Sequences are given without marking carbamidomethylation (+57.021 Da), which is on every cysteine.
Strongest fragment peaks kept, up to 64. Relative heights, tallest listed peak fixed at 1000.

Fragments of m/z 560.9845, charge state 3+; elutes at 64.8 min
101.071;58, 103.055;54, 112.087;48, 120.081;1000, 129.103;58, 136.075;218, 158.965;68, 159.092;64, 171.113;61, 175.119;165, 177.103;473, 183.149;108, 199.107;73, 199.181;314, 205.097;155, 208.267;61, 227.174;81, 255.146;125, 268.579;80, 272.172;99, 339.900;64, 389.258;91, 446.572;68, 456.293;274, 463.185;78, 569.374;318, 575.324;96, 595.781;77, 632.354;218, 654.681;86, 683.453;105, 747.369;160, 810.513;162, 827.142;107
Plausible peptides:
- GFEEPTPIQILAIPR (0.99)
Error: +4.2 ppm
Share of listed intensity explained: 66%
Bond coverage: 7 of 14
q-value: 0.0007
Residues the ladder does not order: G1-F2, P5-I8, Q9-I10, A12-I13
Fragment assignments: 175.119 y1, 272.172 y2, 456.293 y4, 569.374 y5, 810.513 y7, 205.097 b2, 463.185 b4, 255.146 y2-NH3, 177.103 a2, 171.113 int PT-CO, 199.107 int PT, 199.181 int IL-CO, 227.174 int IL, 101.071 Imm-Q, 112.087 Imm-R-NH3, 120.081 Imm-F

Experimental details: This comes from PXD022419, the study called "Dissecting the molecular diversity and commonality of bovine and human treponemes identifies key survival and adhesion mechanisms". Sample details: organism: Treponema pedis; material: cell pellet. The peptides result from digestion with trypsin. For these measurements the instrument was Q Exactive.